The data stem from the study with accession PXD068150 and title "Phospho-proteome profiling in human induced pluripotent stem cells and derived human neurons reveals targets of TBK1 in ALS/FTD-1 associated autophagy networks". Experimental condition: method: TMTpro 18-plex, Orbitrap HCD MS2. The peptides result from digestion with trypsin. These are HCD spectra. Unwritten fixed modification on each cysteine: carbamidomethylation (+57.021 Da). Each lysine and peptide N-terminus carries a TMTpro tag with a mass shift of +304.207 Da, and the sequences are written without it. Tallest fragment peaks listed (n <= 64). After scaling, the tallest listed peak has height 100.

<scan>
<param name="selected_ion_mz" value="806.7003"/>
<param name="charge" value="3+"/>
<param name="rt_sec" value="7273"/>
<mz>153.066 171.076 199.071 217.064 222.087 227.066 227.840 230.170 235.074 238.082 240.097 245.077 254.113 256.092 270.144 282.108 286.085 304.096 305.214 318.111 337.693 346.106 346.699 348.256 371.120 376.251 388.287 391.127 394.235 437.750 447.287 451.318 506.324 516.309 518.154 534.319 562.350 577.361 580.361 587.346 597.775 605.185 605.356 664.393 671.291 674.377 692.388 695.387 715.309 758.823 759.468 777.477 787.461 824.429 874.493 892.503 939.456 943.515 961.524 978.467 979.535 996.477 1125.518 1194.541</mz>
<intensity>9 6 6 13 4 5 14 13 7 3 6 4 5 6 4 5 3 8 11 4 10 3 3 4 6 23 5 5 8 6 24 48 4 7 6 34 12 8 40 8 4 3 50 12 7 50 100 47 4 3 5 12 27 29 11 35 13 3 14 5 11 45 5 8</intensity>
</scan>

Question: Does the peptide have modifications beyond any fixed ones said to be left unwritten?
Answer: Yes, this peptide has oxidation on M9 and phosphorylation on S10.

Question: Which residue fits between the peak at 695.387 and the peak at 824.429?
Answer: Measured gap 129.042 versus residue mass 129.043: a match to glutamate (E).

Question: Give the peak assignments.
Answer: 451.318: y1, 580.361: y2, 695.387: y3, 824.429: y4, 939.456: y5, 996.477: y6, 1125.518: y7, 376.251: b1, 447.287: b2, 534.319: b3, 605.356: b4, 692.388: b5, 892.503: b7, 979.535: b8, 562.350: y2-H2O, 978.467: y6-H2O, 1194.541: y8-H3PO4, 597.775: y8-H3PO4^2, 671.291: y9-H3PO4^2, 516.309: b3-H2O, 587.346: b4-H2O, 674.377: b5-H2O, 787.461: b6-H2O, 874.493: b7-H2O, 961.524: b8-H2O, 348.256: a1, 506.324: a3, 577.361: a4, 664.393: a5, 217.064: int SM(ox)-H2O, 227.066: int DE-H2O, 235.074: int SM(ox), 245.077: int DE, 305.214: cleaved tag

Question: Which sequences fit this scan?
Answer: AASASISSM(ox)S(ph)EGDEDEK (firm, 99%)

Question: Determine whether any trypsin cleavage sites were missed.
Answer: None.

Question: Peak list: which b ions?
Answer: b1, b2, b3, b4, b5, b7 and b8.

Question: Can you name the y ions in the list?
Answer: y1, y2, y3, y4, y5, y6 and y7.